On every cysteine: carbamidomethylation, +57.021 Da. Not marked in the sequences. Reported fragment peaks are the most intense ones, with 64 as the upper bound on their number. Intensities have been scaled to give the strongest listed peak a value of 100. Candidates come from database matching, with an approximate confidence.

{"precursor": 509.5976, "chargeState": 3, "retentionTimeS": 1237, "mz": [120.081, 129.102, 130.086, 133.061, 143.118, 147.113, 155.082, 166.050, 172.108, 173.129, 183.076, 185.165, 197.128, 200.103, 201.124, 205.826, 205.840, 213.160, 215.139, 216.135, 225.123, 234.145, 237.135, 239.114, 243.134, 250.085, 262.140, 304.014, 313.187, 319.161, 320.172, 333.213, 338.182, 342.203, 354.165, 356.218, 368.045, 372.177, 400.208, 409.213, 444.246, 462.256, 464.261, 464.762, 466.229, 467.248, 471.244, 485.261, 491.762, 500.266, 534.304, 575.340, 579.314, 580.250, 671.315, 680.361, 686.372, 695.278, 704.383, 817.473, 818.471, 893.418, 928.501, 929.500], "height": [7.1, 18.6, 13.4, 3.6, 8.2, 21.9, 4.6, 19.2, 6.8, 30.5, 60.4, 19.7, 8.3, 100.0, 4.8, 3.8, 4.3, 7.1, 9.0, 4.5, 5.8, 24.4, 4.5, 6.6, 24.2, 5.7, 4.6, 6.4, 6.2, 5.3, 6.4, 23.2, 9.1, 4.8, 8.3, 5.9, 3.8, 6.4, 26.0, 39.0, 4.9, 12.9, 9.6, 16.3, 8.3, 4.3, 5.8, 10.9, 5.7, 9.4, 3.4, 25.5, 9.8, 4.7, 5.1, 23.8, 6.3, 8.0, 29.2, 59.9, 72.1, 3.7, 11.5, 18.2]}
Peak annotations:
580.250: y5
695.278: y6
893.418: y8
143.118: a2
Best candidate: GLQVHVVVDACSSR (about even)
Likely also present: SLHTLFGDK, charge 2, m/z 509.27; its peaks: y1 147.113, b2 201.124, y2 262.140, y3 319.161, b3 338.182, y4 466.229, y5 579.314, y6 680.361

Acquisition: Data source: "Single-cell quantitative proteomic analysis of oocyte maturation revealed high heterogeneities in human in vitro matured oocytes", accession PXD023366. The sample was taken from Homo sapiens. The sample: material: oocyte (single cell); time: germinal vesicle stage; treatment: none (immature). Digest: trypsin. For these measurements the instrument was Q Exactive HF and fragmentation was done by HCD.